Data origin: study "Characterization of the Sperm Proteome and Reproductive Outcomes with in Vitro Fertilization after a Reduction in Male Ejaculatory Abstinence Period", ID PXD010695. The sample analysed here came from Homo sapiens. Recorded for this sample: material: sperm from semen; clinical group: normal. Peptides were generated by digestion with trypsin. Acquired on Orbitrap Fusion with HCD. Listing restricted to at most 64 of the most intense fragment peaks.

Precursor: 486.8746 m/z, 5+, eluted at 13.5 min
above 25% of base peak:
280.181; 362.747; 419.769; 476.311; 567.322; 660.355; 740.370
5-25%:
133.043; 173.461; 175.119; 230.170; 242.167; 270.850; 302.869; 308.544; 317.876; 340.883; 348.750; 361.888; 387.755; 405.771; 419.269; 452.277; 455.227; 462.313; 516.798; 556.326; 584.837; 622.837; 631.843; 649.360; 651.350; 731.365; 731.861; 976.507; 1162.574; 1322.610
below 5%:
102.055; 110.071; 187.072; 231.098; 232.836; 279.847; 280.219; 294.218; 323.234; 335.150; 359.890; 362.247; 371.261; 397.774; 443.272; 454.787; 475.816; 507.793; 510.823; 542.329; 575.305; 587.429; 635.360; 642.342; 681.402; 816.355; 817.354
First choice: [+229.1629]-K[+229.1629]HNLC[+57.0215]GETEEEK[+229.1629]IR, probability 99%
Mods: a TMT 6/10/11-plex tag on the N-terminus, a TMT 6/10/11-plex tag on K1, carbamidomethylation on C5 and a TMT 6/10/11-plex tag on K12; Chemical formula: C95[13C]12H179N26[15N]3O32S; Monoisotopic mass: 2429.3305 Da; Measured neutral mass: 2429.337 Da
Fragment assignments:
175.12	y_1
323.23	y_3^2
387.76	y_4^2
452.28	y_5^2
516.80	y_6^2
567.32	y_7^2
631.84	y_8^2
660.36	y_9^2
740.37	y_10^2
587.43	b_1
294.22	b_1^2
362.75	b_2^2
242.17	b_2^3
419.77	b_3^2
280.18	b_3^3
476.31	b_4^2
317.88	b_4^3
556.33	b_5^2
584.84	b_6^2
649.36	b_7^2
443.27	y_5-H2O^2
507.79	y_6-H2O^2
622.84	y_8-H2O^2
651.35	y_9-H2O^2
731.37	y_10-H2O^2
731.86	y_10-NH3^2
187.07	internal GE
231.10	internal ET
102.06	E immonium
110.07	H immonium
133.04	C(cam) immonium
230.17	intact tag